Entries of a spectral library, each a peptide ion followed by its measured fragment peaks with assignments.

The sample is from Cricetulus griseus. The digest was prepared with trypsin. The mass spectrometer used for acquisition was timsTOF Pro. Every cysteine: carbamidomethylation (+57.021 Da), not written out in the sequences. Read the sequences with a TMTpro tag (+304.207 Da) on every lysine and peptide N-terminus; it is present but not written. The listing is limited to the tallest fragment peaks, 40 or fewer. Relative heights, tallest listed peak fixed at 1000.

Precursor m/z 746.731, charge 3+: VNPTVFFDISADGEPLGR
103.058   41
112.082   52
120.082   1000 Imm-F
153.103   41
158.093   61 y1-NH3
175.120   78 y1
181.098   49
183.146   130
188.649   38
190.105   52
201.125   52 TV internal
241.162   37
253.244   203
255.249   232
257.165   266
261.261   312
263.276   289
267.290   216
281.141   48
311.185   37
317.153   82
341.201   112
343.200   43
344.725   35
399.248   64
404.283   95 b1
421.333   60
442.276   105 y4
518.323   347 b2
628.337   225 y6
698.413   279 b4-H2O
716.422   201 b4
743.373   133 y7
787.505   41
814.401   182 y8
815.494   267 b5
849.498   54
901.435   419 y9
1014.524   105 y10
1129.545   92 y11
ID confidence: 99%